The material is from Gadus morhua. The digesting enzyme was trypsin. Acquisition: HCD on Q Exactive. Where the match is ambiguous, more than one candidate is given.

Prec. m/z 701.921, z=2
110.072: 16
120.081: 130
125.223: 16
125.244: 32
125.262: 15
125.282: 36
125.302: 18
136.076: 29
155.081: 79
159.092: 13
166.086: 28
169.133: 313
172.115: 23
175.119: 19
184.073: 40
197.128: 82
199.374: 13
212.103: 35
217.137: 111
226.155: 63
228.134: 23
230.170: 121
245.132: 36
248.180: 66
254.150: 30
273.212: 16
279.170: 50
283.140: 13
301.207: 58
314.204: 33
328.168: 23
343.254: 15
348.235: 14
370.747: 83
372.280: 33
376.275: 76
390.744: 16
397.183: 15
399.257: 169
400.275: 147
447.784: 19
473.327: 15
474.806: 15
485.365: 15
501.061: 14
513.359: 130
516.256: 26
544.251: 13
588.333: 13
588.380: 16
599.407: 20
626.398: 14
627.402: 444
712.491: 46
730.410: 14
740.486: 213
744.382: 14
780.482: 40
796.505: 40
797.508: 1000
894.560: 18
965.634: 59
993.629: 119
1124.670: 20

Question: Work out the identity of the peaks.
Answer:
- b6+, 797.508
- b4+, 627.402
- internal PV-CO, 169.133
- b5+, 740.486
- b2+, 400.275
- b3+, 513.359
- immonium F, 120.081
- intact tag, 230.170
- b8+, 993.629
- internal ML-CO, 217.137
- internal PV, 197.128
- internal GP, 155.081
- a8+, 965.634
- b1+, 301.207
- y2+, 279.170
- a5+, 712.491
- b6-NH3+, 780.482
- internal ML, 245.132
- a2+, 372.280
- internal GPV, 254.150
- y1+, 166.086
- internal PVM, 328.168
- internal IN, 228.134
- a4+, 599.407
- b9+, 1124.670
- b7+, 894.560
- a1+, 273.212
- a3+, 485.365

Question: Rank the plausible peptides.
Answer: [+229.1629]-AVINLGPVMLF
Assignment confidence: high

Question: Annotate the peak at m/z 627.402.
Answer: m/z 627.402 is identified as b4+, representing the first 4 residues (AVIN), charge 1+.

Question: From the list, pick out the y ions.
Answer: y1 and y2.